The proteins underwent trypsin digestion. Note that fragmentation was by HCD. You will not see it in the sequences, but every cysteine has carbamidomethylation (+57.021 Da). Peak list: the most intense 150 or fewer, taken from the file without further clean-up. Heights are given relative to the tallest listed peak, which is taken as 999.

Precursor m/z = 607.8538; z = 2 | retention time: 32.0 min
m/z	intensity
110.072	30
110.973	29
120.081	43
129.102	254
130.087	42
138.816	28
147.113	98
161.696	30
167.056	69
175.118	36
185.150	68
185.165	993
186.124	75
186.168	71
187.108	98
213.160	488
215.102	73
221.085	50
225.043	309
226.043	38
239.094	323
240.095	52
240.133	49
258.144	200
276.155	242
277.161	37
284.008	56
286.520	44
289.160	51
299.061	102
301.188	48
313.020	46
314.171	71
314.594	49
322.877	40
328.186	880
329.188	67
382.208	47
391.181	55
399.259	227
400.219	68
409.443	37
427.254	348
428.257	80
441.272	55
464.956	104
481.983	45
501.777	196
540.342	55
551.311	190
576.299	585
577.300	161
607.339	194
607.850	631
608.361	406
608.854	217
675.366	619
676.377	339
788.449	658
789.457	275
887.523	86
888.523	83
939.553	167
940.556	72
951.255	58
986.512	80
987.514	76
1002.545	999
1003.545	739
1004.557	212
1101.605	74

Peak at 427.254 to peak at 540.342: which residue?
Observed difference: 113.088. Matching residue: leucine or isoleucine (L/I). Residue mass: 113.084.

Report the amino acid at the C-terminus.
K, lysine.

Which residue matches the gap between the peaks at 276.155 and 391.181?
The two peaks differ by 115.026; this matches aspartate (D), residue mass 115.027.

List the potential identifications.
IVDVIVGKDEK (99%)

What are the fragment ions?
y1-18 (129.102); y1-17 (130.087); y1 (147.113); a2 (185.165); int. GK (186.124); a2 M+1 (186.168); int. VD-28 (187.108); b2 (213.160); int. VD (215.102); y2-18 (258.144); y2 (276.155); y2 M+1 (277.161); int. VDV (314.171); b3 (328.186); b3 M+1 (329.188); y3 (391.181); a4 (399.259); int. VGKD (400.219); b4 (427.254); b4 M+1 (428.257); y9^2 (501.777); b5 (540.342); y10^2 (551.311); y5 (576.299); y5 M+1 (577.300); p^2 (607.850); y6 (675.366); y7 (788.449); y7 M+1 (789.457); y8 (887.523); y8 M+1 (888.523); b9 (939.553); b9 M+1 (940.556); y9 (1002.545); y9 M+1 (1003.545); y9 M+2 (1004.557); y10 (1101.605)

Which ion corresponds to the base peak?
At m/z 1002.545 the ion is y9, which denotes the last 9 residues (DVIVGKDEK), charge 1+.

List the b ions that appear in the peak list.
b2, b3, b4, b5 and b9.

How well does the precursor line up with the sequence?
+1.0 ppm, based on a calculated m/z of 607.8532.

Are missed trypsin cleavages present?
The peptide has 1, after K8.